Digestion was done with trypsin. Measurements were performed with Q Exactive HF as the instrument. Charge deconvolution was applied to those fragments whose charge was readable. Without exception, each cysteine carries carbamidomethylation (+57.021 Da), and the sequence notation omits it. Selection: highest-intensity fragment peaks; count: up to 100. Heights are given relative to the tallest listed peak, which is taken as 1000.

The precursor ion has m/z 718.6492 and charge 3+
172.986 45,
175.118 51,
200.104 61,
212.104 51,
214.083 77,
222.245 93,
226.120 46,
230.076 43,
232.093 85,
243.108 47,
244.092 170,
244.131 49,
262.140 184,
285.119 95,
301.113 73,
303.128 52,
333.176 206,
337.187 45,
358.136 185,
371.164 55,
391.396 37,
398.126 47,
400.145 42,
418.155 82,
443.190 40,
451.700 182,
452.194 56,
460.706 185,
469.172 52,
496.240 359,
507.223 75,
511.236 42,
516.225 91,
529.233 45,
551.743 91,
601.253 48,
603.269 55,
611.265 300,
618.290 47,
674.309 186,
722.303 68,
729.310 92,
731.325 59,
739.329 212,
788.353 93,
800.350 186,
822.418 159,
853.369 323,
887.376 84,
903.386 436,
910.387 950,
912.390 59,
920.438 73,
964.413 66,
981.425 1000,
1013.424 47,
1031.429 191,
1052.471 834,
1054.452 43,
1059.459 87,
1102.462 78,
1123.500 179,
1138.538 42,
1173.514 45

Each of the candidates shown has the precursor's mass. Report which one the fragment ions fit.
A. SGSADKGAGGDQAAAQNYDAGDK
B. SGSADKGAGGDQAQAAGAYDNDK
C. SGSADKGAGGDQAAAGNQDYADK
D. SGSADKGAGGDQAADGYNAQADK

Select C (SGSADKGAGGDQAAAGNQDYADK). Matched b and y ions by option: 19 for A, 17 for B, 24 for C and 19 for D.

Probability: 0.99
Marked peaks:
262.140: y2
333.176: y3
496.240: y4
611.265: y5
739.329: y6
853.369: y7
910.387: y8
981.425: y9
1052.471: y10
1123.500: y11
232.093: b3
303.128: b4
418.155: b5
603.269: b7
674.309: b8
731.325: b9
788.353: b10
903.386: b11
452.194: b11^2+
1031.429: b12
516.225: b12^2+
1102.462: b13
551.743: b13^2+
1173.514: b14
244.131: y2-H2O
722.303: y6-NH3
964.413: y9-NH3
214.083: b3-H2O
285.119: b4-H2O
400.145: b5-H2O
529.233: b6-NH3
443.190: b11-H2O^2+
1013.424: b12-H2O
507.223: b12-H2O^2+
200.104: int(QA)
230.076: int(GGD)
243.108: int(NQ)
244.092: int(DQ)
301.113: int(GDQ)
358.136: int(NQD)